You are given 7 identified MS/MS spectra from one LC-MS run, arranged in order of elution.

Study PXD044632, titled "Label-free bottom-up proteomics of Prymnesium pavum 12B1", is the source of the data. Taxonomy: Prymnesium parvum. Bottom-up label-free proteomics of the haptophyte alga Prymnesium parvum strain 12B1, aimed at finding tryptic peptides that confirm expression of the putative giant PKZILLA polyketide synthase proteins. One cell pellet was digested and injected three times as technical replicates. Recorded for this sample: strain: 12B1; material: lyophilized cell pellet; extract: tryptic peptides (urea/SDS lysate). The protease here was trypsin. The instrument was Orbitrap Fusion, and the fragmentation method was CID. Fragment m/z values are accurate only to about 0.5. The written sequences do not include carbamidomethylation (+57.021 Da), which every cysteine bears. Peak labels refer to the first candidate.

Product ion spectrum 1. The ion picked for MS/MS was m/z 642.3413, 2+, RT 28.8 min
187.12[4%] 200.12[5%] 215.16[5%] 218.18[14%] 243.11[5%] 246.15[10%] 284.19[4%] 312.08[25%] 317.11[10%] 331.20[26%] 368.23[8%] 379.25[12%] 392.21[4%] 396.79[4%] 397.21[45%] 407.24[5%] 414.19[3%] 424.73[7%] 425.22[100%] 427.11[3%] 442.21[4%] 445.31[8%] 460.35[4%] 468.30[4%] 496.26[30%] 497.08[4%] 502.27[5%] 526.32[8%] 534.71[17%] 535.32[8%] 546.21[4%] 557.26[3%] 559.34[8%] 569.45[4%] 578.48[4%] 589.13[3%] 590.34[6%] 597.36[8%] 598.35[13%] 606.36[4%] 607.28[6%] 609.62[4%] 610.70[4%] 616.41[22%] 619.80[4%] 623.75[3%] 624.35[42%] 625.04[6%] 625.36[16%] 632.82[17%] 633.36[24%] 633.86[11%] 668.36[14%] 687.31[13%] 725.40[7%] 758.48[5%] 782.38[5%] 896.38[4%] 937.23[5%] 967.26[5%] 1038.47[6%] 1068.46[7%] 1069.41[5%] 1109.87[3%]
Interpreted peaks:
* 246.15 = y2
* 317.11 = y3
* 445.31 = y5
* 502.27 = y6
* 526.32 = b7
* 559.34 = y7
* 597.36 = b8
* 616.41 = y8
* 633.36 = precursor-18(2+)
* 668.36 = b9
* 687.31 = y9
* 725.40 = b10
* 758.48 = y10
* 782.38 = b11
* 896.38 = b13
* 1038.47 = b15
Rank 1: AAAAAAVAAGGGGAAAR
How sure: 0.99
Alternatives: none
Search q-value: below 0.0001

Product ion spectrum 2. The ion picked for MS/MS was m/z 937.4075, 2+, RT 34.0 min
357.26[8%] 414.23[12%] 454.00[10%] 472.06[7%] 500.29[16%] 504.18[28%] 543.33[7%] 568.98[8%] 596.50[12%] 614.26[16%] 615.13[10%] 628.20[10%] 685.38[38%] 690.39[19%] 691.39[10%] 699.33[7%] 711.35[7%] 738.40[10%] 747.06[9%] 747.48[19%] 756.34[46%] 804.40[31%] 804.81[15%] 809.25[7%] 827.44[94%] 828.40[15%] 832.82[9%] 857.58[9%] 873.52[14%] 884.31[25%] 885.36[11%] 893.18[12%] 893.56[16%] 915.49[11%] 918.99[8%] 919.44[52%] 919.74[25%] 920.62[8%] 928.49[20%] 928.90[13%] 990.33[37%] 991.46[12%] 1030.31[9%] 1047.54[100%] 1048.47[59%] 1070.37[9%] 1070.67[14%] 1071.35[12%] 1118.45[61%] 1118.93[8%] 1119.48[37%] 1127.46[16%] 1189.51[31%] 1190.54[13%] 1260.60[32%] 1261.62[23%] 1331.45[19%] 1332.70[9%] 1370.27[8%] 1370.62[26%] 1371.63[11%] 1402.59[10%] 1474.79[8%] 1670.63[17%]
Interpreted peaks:
* 454.00 = b5-18
* 472.06 = b5
* 504.18 = y6
* 543.33 = b6
* 614.26 = b7
* 685.38 = b8
* 690.39 = y8
* 691.39 = y8 13C
* 738.40 = b9-18
* 747.48 = y9
* 756.34 = b9
* 804.40 = y10
* 809.25 = b10-18
* 827.44 = b10
* 828.40 = b10 13C
* 884.31 = b11
* 885.36 = b11 13C
* 928.49 = precursor-18(2+)
* 990.33 = y12
* 991.46 = y12 13C
* 1030.31 = y13-17
* 1047.54 = y13
* 1048.47 = y13 13C
* 1070.67 = b13
* 1118.45 = y14
* 1127.46 = b14
* 1189.51 = y15
* 1190.54 = y15 13C
* 1260.60 = y16
* 1261.62 = y16 13C
* 1331.45 = y17
* 1370.62 = b17
* 1371.63 = b17 13C
* 1402.59 = y18
* 1670.63 = b21
Rank 1: AEAEAAAAAAGGEGGGEGGGEGK
How sure: 0.99
Alternatives: none
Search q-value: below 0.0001

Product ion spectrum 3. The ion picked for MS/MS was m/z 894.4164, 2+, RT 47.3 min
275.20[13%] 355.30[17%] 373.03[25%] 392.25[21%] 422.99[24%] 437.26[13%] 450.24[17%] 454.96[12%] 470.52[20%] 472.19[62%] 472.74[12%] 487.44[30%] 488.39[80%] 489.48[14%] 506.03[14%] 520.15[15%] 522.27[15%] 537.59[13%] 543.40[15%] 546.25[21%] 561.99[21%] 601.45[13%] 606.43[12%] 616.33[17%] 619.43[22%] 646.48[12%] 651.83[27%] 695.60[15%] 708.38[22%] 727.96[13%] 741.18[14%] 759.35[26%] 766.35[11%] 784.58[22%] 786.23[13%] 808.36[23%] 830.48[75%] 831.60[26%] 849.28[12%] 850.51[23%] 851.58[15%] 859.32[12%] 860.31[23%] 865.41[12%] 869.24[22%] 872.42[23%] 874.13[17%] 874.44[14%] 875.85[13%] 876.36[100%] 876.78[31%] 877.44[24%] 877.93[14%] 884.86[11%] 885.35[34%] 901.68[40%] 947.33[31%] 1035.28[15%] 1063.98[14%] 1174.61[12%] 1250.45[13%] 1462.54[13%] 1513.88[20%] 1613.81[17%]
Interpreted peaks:
* 472.19 = b7
* 543.40 = b8
* 759.35 = b10
* 766.35 = y16(2+)
* 830.48 = y7
* 831.60 = y7 13C
* 885.35 = precursor-18(2+)
* 901.68 = y8
* 1613.81 = b19
Rank 1: GAGAASGASEGAAPQAMVER
How sure: 0.90
Alternatives: none
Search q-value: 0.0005

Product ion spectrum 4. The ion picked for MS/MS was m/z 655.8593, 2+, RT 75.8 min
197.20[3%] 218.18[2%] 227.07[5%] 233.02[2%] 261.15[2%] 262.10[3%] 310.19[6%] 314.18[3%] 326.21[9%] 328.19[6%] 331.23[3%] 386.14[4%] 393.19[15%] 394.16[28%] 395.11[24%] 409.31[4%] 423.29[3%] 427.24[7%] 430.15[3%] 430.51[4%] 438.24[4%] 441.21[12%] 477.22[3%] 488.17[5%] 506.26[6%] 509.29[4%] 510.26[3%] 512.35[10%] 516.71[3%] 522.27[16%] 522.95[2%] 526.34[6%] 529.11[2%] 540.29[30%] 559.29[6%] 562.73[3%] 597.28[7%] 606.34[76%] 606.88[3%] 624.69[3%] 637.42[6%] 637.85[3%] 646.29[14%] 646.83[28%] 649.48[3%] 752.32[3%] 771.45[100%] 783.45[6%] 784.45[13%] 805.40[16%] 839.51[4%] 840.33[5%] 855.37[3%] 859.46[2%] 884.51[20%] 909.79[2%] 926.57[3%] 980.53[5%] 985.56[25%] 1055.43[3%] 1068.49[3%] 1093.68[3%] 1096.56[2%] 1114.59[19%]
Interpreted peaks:
* 197.20 = b2
* 218.18 = y2
* 314.18 = y3-17
* 326.21 = b3
* 331.23 = y3
* 409.31 = b4-18
* 427.24 = b4
* 512.35 = a5
* 522.27 = b5-18
* 540.29 = b5
* 559.29 = y5
* 606.34 = y11(2+)
* 637.42 = b6
* 646.83 = precursor-18(2+)
* 752.32 = b7
* 771.45 = y7
* 884.51 = y8
* 980.53 = b9
* 985.56 = y9
* 1093.68 = b10
* 1096.56 = y10-18
* 1114.59 = y10
Rank 1: VPETLPDEVLAK
How sure: 0.99
Alternatives: none
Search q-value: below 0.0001

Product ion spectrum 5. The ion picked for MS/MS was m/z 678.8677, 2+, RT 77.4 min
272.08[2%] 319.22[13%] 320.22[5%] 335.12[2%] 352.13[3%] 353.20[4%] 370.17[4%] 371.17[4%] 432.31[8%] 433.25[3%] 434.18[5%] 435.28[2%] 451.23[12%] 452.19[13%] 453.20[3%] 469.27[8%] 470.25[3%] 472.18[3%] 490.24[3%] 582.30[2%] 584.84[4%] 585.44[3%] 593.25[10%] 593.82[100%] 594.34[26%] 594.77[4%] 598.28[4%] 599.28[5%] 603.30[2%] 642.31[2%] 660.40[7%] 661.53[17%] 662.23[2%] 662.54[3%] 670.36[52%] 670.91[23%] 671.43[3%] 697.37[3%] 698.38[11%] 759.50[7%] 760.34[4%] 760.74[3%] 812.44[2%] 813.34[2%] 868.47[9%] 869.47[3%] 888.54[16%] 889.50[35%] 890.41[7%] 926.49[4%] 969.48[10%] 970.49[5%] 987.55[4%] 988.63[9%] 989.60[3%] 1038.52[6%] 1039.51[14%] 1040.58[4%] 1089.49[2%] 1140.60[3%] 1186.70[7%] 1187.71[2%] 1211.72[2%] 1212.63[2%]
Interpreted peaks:
* 319.22 = y3
* 352.13 = b4-18
* 353.20 = b4-17
* 370.17 = b4
* 432.31 = y4
* 433.25 = y4 13C
* 451.23 = b5-18
* 452.19 = b5-17
* 453.20 = b5-17 13C
* 469.27 = b5
* 470.25 = b5 13C
* 593.82 = y11(2+)
* 598.28 = b6
* 642.31 = y6-18
* 660.40 = y6
* 670.36 = precursor-18(2+)
* 697.37 = b7
* 759.50 = y7
* 760.34 = y7 13C
* 812.44 = b8
* 888.54 = y8
* 987.55 = y9
* 1038.52 = b10
Rank 1: GNPTVEVDLITAK
How sure: 0.99
Alternatives: none
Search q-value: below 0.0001

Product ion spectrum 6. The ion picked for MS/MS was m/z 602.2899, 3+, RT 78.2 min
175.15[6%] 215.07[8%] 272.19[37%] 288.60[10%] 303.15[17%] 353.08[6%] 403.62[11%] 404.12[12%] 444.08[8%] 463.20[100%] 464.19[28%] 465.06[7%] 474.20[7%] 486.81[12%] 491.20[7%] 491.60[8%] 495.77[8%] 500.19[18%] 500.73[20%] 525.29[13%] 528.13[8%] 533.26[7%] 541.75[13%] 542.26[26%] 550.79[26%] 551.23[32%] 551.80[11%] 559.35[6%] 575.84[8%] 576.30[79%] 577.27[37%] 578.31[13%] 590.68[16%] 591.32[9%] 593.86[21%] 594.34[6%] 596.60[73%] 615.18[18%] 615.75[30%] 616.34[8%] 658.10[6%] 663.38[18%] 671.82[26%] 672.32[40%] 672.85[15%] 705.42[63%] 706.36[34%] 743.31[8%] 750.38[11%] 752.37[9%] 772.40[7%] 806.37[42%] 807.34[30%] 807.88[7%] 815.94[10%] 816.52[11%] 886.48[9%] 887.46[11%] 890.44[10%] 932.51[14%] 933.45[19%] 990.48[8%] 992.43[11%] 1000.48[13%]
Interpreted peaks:
* 175.15 = y1
* 215.07 = b2
* 288.60 = y4(2+)
* 303.15 = y2
* 353.08 = y5(2+)
* 463.20 = y3
* 464.19 = y3 13C
* 491.20 = b10-18(2+)
* 500.73 = b10(2+)
* 541.75 = b11-18(2+)
* 551.23 = b11(2+)
* 559.35 = y4-17
* 576.30 = y4
* 577.27 = y4 13C
* 596.60 = precursor-18(3+)
* 615.75 = b12(2+)
* 672.32 = b13(2+)
* 705.42 = y5
* 706.36 = y5 13C
* 806.37 = y6
* 815.94 = b15(2+)
* 886.48 = b9
Rank 1: TLHGFSGADLTEICQR
How sure: 0.99
Alternatives: none
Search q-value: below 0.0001

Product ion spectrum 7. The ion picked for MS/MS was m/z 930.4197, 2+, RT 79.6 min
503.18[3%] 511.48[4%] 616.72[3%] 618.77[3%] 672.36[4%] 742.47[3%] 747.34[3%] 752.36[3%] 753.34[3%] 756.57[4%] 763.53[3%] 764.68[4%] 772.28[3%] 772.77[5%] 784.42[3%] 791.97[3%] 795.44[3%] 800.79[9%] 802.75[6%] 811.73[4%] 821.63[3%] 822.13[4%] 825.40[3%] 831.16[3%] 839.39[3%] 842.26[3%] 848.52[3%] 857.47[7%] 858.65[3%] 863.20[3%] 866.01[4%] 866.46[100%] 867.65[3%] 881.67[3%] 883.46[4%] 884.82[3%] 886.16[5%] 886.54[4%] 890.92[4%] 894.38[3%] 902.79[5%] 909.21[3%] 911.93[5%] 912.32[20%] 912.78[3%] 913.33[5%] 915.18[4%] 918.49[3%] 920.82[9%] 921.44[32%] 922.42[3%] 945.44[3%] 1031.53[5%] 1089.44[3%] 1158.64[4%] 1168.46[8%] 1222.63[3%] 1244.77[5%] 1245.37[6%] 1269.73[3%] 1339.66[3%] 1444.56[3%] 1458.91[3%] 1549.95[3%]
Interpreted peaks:
* 800.79 = b14(2+)
* 921.44 = precursor-18(2+)
* 1031.53 = y9
* 1089.44 = b9
* 1168.46 = y10
* 1339.66 = b11-18
* 1444.56 = b12
Rank 1: EGNDLYHEMMHSGVIK
How sure: 0.99
Alternatives: none
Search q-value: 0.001